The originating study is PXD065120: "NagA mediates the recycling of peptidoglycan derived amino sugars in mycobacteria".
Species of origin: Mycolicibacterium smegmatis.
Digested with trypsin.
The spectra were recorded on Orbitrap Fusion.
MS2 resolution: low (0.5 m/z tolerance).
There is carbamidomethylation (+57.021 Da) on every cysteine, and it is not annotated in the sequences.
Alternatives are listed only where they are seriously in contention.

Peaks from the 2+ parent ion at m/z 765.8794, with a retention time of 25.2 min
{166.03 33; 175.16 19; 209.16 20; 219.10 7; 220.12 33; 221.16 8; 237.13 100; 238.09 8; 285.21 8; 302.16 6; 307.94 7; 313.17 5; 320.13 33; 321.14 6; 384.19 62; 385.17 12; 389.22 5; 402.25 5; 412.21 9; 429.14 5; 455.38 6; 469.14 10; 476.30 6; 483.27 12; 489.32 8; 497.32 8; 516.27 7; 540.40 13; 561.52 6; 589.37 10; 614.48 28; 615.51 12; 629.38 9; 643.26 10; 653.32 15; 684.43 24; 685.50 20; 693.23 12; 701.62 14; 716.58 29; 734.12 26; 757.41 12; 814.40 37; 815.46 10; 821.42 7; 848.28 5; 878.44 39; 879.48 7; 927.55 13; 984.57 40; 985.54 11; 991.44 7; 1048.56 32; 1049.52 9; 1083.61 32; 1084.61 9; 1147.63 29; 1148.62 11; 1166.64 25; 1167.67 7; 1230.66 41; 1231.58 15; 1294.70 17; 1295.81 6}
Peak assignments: y1+ 175.16, a2+ 209.16, b2-H2O+ 219.10, b2+ 237.13, b3+ 384.19, b3+ isotope 385.17, y4+ 402.25, a4+ 455.38, b4+ 483.27, y5+ 489.32, b5+ 540.40, b6+ 653.32, y7+ 693.23, y15++ 716.58, y9+ 821.42, y10+ 878.44, y10+ isotope 879.48, y11+ 991.44, y12+ 1048.56, y12+ isotope 1049.52, y13+ 1147.63, y13+ isotope 1148.62, y14+ 1294.70, y14+ isotope 1295.81
First choice: VHM[+15.9949]VGIGGAGM[+15.9949]SGVAR (prob. 99%)
Mods: oxidation on M3 and oxidation on M11
Source protein: UDP-N-acetylmuramate--L-alanine ligase (murC, A0R015)
Observed mass: 1529.744 Da
Residues whose order the peaks leave open: G8-A9, G10-M11, G13-A15